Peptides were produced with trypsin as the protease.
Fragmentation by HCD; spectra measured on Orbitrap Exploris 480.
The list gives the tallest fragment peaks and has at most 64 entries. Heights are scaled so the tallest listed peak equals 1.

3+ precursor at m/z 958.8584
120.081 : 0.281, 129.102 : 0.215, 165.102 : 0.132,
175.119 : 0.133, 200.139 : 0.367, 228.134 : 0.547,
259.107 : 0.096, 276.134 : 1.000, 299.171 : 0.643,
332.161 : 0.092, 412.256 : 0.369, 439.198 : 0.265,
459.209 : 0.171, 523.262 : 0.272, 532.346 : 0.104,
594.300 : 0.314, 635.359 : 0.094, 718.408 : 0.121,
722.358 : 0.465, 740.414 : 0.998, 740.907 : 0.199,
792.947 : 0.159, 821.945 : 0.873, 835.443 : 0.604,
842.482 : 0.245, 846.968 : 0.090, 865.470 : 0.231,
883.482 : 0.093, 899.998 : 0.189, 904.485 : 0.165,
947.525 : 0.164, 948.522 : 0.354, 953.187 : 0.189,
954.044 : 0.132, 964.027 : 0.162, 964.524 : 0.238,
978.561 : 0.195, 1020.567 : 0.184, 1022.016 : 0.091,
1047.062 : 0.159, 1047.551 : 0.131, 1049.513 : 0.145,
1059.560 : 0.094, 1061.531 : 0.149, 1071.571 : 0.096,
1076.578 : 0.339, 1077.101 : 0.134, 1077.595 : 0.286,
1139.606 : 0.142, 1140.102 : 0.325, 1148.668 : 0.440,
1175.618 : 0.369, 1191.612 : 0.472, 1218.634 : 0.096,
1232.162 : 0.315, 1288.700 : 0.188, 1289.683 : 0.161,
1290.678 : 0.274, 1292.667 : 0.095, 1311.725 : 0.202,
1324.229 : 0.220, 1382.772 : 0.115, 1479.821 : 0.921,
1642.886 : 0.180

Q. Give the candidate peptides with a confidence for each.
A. NLAIIAHVDHGKTTLVDQLLQAGGAYR (0.99)

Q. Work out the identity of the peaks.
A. 175.12: y1 +R, 523.26: y5, 594.30: y6 +A, 722.36: y7 +Q, 835.44: y8 +L, 948.52: y9 +L, 1076.58: y10 +Q, 1191.61: y11 +D, 1290.68: y12 +V, 964.52: y18^2+, 1071.57: y20^2+ +VD, 1140.10: y21^2+ +H, 1175.62: y22^2+ +A, 1232.16: y23^2+ +I, 1288.70: y24^2+ +I, 1324.23: y25^2+ +A, 228.13: b2 +NL, 299.17: b3 +A, 412.26: b4 +I, 947.53: b9, 635.36: b12^2+ +HGK, 792.95: b15^2+ +TTL, 842.48: b16^2+ +V, 900.00: b17^2+ +D, 964.03: b18^2+ +Q, 1020.57: b19^2+ +L, 1077.10: b20^2+ +L, 1059.56: y10-17, 200.14: a2, 953.19: prec-17^3+, 1077.60: b20^2+ isotope
Likely also present: FQYPAYGLLFADKASVK (2+, m/z 959.51): 276.13: b2, 439.20: b3, 532.35: y5, 718.41: y7, 978.56: y9, 1148.67: y11, 1311.73: y12, 1382.77: y13, 1479.82: y14, 1642.89: y15